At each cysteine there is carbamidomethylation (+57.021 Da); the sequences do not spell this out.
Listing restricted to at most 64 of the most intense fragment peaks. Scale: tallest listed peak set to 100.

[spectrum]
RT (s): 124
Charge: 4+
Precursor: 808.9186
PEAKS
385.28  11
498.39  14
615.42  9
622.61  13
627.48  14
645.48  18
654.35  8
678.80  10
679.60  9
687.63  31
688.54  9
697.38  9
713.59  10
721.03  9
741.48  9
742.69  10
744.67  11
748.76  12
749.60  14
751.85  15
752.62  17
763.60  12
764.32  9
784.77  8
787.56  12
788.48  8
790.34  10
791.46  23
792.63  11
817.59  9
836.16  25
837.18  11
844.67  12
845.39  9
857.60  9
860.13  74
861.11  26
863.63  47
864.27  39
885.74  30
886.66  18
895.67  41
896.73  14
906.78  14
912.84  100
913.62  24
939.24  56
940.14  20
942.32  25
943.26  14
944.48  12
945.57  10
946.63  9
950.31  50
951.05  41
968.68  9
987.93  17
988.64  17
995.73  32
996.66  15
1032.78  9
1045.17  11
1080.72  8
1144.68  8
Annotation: 385.28 b4; 498.39 b5; 627.48 b6-H2O; 645.48 b6; 687.63 y13(2+); 817.59 b8; 860.13 y16(2+); 863.63 y27(3+); 895.67 y17(2+); 912.84 y28(3+); 939.24 y18(2+); 950.31 y29(3+); 995.73 y19(2+); 1045.17 y20(2+); 1080.72 y21(2+); 1144.68 b13 or y23(2+)
Best hit: GTIIIFGDGAGAAVLSASEEPGIISTHLHADGR (secure, 99%)
Modifications: none | Molecular formula: C141H226N40O47 | Calculated mass: 3231.6524 Da | Precursor mass error: -2.2 ppm | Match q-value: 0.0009 | Precursor neutral mass: 3231.645 Da | Order not fixed by the main ion series: G1-I4, G7-D8, G9-A12, S18-E20, P21-R33

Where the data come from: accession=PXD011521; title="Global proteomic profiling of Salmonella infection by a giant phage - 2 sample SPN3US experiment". Proteolysis was carried out with trypsin. Instrument used: LTQ Orbitrap Velos. Fragment m/z values are accurate only to about 0.5.